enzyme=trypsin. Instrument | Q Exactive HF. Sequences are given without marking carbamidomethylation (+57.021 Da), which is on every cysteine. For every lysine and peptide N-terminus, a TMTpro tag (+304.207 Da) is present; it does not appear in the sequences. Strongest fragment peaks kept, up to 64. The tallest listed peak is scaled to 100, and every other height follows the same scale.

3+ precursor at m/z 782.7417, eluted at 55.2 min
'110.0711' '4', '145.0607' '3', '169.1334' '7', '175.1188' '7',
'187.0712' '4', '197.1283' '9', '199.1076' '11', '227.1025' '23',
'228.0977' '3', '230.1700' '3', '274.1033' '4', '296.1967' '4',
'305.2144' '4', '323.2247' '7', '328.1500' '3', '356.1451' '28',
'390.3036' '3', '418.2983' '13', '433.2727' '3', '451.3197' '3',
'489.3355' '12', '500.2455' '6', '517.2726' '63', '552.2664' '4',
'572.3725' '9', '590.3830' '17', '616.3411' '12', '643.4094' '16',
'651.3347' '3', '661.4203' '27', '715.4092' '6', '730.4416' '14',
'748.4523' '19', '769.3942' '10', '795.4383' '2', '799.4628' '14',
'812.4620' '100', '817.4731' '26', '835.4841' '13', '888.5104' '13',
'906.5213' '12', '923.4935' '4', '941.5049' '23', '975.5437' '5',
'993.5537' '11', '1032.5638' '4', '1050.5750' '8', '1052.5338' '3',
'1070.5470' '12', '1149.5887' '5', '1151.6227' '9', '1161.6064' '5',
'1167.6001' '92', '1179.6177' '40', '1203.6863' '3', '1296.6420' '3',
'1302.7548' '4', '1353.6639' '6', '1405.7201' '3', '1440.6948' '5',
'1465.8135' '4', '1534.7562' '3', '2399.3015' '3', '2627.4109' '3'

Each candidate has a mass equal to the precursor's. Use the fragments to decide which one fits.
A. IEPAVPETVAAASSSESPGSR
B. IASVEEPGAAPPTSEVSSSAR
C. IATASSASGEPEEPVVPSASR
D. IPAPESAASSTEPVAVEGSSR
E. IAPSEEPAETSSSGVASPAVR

Final answer: C, IATASSASGEPEEPVVPSASR. Matched ions (b and y): 2 for A, 3 for B, 23 for C, 3 for D and 3 for E.

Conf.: high, 99%
Annotated peaks:
y1 175.1188
y5 517.2726
y6 616.3411
y7 715.4092
y8 812.4620
y9 941.5049
y10 1070.5470
y11 1167.6001
y12 1296.6420
y13 1353.6639
y14 1440.6948
b1 418.2983
b2 489.3355
b3 590.3830
b4 661.4203
b5 748.4523
b6 835.4841
b7 906.5213
b8 993.5537
b9 1050.5750
b10 1179.6177
b12 1405.7201
b13 1534.7562
y5-NH3 500.2455
y8-NH3 795.4383
y9-H2O 923.4935
y10-H2O 1052.5338
y11-H2O 1149.5887
b3-H2O 572.3725
b4-H2O 643.4094
b5-H2O 730.4416
b6-H2O 817.4731
b7-H2O 888.5104
b8-H2O 975.5437
b9-H2O 1032.5638
b10-H2O 1161.6064
a1 390.3036
a10 1151.6227
internal SG 145.0607
internal PV-CO 169.1334
internal GE 187.0712
internal PV 197.1283
internal EP-CO 199.1076
internal EP 227.1025
internal SGE 274.1033
internal PVV 296.1967
internal EPE 356.1451
internal PEEPV 552.2664
internal PEEPVV 651.3347
tag ion 305.2144